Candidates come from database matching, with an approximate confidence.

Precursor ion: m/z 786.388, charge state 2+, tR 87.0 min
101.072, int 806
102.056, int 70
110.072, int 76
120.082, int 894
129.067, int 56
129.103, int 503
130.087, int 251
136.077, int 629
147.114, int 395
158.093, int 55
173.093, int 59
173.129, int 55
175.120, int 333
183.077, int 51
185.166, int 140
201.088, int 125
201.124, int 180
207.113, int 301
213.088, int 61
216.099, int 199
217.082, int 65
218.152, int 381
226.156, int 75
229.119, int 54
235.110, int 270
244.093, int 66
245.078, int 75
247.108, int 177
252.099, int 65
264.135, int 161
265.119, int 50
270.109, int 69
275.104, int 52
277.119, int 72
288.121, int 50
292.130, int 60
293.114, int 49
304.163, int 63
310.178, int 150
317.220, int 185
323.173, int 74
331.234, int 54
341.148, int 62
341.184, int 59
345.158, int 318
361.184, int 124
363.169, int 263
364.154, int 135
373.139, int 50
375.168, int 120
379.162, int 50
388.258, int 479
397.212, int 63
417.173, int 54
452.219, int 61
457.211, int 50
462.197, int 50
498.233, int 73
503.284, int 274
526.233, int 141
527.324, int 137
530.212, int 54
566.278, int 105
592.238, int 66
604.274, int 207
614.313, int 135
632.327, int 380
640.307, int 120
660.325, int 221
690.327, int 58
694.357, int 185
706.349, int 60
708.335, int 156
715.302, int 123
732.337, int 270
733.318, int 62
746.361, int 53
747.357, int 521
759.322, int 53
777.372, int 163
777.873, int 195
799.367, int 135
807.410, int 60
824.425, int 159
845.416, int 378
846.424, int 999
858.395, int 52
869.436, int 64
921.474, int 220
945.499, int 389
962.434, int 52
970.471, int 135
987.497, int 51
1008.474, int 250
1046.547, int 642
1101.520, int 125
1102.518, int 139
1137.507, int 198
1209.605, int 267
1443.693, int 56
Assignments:
mz,ion
147.114,y1
218.152,y2
317.220,y3
388.258,y4
503.284,y5
632.327,y6
747.357,y7
846.424,y8
945.499,y9
1046.547,y10
1209.605,y11
235.110,b2
363.169,b3
526.233,b4
129.103,y1-H2O
130.087,y1-NH3
201.124,y2-NH3
614.313,y6-H2O
660.325,y12-H2O 2+
345.158,b3-H2O
708.335,b6-H2O
807.410,b7-H2O
207.113,a2
777.372,precursor-H2O 2+
777.873,precursor-NH3 2+
216.099,internal-SQ
217.082,internal-DE-CO
245.078,internal-DE
247.108,internal-YT-H2O
264.135,internal-QY-CO
265.119,internal-YT
292.130,internal-QY
379.162,internal-SQY
101.072,immonium Q
102.056,immonium E
120.082,immonium F
136.077,immonium Y
Likeliest peptide: FSQYTVVDEN[Deamidated]AVAK
Estimated confidence: very high, 99%
Molecular formula: C70H106N16O25
Monoisotopic mass: 1570.7515 Da
Intensity explained: 64%
Bond coverage: 12 of 13
Precursor neutral mass: 1570.761 Da

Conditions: The sample under study is from Homo sapiens. Conditions of this sample: method: Q Exactive, LC-MS/MS. Tandem mass spectra were obtained by HCD.